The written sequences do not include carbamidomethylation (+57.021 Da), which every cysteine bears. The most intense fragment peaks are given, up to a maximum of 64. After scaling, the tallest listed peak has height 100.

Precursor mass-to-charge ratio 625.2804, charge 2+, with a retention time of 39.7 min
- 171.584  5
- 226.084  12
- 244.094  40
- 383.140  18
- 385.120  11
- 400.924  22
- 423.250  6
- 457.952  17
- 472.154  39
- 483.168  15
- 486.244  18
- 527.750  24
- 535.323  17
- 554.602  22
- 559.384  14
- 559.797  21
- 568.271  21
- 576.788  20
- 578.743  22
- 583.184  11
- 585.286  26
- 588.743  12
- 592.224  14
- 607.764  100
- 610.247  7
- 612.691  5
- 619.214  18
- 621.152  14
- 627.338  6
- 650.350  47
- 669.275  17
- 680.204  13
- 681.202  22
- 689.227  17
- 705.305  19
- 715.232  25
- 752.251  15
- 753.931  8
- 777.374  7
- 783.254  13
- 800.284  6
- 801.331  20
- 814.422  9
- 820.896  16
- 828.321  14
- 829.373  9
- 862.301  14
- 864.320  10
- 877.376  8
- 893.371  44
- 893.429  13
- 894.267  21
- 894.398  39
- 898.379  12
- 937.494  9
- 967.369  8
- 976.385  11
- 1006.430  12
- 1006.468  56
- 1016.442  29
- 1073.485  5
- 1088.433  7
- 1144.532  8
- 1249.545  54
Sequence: DQIY(+79.97)DIFQK (confidence 99%)
Molecular formula: C54H81N12O20P
Monoisotopic mass: 1248.5428 Da
Intensity explained: 28%
Bonds covered: 5 of 8
Protein match: Eukaryotic initiation factor 4A-I (EIF4A1, P60842)
Measured neutral mass: 1248.546 Da
Order taken from the database: D1-Q2, F7-K9
Assignments:
y4: 535.323
y5: 650.350
y6: 893.371
y7: 1006.468
b2: 244.094
b5: 715.232
b6: 828.321
b2-H2O: 226.084
b4-NH3: 583.184
parent: 1249.545
int(Y(+79.97)DIF): 619.214

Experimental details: Sample species: Homo sapiens. Recorded for this sample: strain: HEK293T; material: cell lysate; extract: TiO2 phosphopeptide enrichment. The peptides come from proteins digested with trypsin.